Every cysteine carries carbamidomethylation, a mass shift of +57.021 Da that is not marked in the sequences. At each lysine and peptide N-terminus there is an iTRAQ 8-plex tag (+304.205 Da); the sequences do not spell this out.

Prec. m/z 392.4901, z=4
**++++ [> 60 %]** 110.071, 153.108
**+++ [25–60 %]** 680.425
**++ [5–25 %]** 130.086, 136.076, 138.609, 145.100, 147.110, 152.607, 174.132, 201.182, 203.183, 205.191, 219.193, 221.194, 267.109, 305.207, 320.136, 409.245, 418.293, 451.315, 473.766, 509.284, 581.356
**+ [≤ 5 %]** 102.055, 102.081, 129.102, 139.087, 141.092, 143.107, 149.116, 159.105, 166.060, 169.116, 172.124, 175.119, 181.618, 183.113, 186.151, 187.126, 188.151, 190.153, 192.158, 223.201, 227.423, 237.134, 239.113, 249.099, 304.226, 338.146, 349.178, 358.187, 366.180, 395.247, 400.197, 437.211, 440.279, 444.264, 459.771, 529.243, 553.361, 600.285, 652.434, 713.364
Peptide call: LYVHEAVK
Confidence: very strong
PTMs: only the fixed ones
Molecular formula: C59[13C]14H119N17[15N]2O18
Monoisotopic mass: 1565.9391 Da
Error: -5.0 ppm
Share of listed intensity explained: 43%
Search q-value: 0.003
Measured neutral mass: 1565.931 Da
Annotated peaks: 102.055 = immonium E; 110.071 = immonium H; 136.076 = immonium Y; 320.136 = internal-HEA-18; 338.146 = internal-HEA; 400.197 = internal-YVH; 409.245 = b(4)^2+; 418.293 = b(1); 437.211 = internal-VHEA; 444.264 = y(5)^2+; 451.315 = y(1); 473.766 = b(5)^2+; 509.284 = b(6)^2+; 553.361 = a(2); 581.356 = b(2); 652.434 = a(3); 680.425 = b(3)

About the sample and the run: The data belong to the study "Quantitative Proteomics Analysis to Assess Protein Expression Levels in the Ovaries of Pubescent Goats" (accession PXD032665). Sample: Capra hircus. Protease: trypsin. Instrument used: Q Exactive HF.